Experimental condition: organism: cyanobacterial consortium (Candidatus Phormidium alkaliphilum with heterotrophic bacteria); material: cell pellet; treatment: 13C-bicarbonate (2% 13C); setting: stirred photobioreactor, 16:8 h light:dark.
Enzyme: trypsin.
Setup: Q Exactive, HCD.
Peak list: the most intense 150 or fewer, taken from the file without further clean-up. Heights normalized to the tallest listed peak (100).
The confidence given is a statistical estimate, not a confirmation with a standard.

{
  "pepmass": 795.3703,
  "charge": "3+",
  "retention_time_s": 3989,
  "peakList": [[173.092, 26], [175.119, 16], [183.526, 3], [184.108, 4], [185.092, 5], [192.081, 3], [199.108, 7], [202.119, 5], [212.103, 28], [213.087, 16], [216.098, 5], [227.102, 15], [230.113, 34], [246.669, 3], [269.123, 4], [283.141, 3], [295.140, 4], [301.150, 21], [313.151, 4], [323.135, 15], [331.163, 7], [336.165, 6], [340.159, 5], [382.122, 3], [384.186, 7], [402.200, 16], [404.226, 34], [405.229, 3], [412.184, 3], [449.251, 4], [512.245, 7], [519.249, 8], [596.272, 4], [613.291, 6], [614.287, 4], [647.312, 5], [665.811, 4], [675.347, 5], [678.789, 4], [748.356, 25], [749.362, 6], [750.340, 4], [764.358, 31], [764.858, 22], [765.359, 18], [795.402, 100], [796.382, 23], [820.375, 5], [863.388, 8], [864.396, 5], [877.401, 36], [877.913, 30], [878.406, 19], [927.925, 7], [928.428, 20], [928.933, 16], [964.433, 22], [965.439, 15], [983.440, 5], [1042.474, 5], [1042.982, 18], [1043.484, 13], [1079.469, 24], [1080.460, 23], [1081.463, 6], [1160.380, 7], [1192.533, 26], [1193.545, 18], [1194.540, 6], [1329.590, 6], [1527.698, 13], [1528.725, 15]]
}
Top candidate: TAQTQTPEPTHLDTDTQDTQR (0.99)
Mods: none
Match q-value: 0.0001
Neutral mass: 2383.089 Da
Peak labels: 877.401 (y15²⁺) | 230.113 (int. QT) | 404.226 (y3) | 764.358 (y13²⁺) | 212.103 (int. QT-H2O) | 173.092 (b2) | 1192.533 (y10) | 748.356 (y6) | 1079.469 (y9) | 964.433 (y8) | 764.858 (y13²⁺ iso1) | 301.150 (b3) | 1193.545 (y10 iso1) | 765.359 (y13²⁺ iso2) | 175.119 (y1) | 402.200 (b4) | 965.439 (y8 iso1) | 227.102 (int. PE) | 1527.698 (y13) | 863.388 (y7) | 519.249 (y4) | 927.925 (y16²⁺) | 384.186 (b4-H2O) | 199.108 (int. TP) | 512.245 (b5-H2O) | 331.163 (int. TQT) | 749.362 (y6 iso1) | 1194.540 (y10 iso2) | 1329.590 (y11) | 336.165 (int. PTH) | 613.291 (b6-H2O) | 675.347 (int. PEPTHL) | 1042.474 (y18²⁺) | 202.119 (int. QT-CO) | 983.440 (y17-NH3²⁺) | 647.312 (y5) | 864.396 (y7 iso1) | 820.375 (y14-NH3²⁺) | 614.287 (b6-NH3) | 449.251 (int. PTHL) | 313.151 (int. TQT-H2O) | 405.229 (y3 iso1) | 283.141 (b3-H2O)